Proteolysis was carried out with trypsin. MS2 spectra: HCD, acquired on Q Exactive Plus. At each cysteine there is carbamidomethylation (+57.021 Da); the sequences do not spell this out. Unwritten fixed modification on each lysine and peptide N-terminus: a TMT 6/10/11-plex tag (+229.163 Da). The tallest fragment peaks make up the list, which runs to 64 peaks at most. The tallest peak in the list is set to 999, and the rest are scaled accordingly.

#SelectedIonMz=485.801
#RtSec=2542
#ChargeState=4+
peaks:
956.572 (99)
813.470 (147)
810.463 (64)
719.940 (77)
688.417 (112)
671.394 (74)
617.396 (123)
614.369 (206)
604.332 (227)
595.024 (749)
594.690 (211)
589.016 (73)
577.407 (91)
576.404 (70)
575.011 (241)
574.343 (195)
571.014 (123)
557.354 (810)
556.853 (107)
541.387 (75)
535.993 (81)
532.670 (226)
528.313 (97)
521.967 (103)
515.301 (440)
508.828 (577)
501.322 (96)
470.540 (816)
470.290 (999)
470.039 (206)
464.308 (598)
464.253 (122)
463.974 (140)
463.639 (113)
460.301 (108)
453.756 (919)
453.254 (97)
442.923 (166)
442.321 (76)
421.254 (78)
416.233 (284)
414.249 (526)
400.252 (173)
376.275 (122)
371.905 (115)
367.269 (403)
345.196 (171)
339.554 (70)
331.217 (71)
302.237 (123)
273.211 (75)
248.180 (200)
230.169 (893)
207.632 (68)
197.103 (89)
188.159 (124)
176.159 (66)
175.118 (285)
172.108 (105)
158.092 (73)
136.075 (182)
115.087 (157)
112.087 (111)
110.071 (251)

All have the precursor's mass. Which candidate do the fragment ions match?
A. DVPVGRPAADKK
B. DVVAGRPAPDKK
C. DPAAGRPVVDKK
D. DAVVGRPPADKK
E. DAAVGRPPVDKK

Result: D, DAVVGRPPADKK. Counting the matched b and y ions gives 6 for A, 12 for B, 5 for C, 15 for D and 6 for E.

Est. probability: 99%
Fragment assignments: 376.275 -> y1 +K; 367.269 -> y2^2+ +K; 460.301 -> y4^2+ +AD; 508.828 -> y5^2+ +P; 339.554 -> y5^3+; 557.354 -> y6^2+ +P; 371.905 -> y6^3+; 532.670 -> y11^3+; 345.196 -> b1 +D; 416.233 -> b2 +A; 515.301 -> b3 +V; 614.369 -> b4 +V; 671.394 -> b5 +G; 414.249 -> b6^2+ +R; 604.332 -> b10^2+; 810.463 -> b6-NH3; 112.087 -> imm R-NH3; 230.169 -> tag ion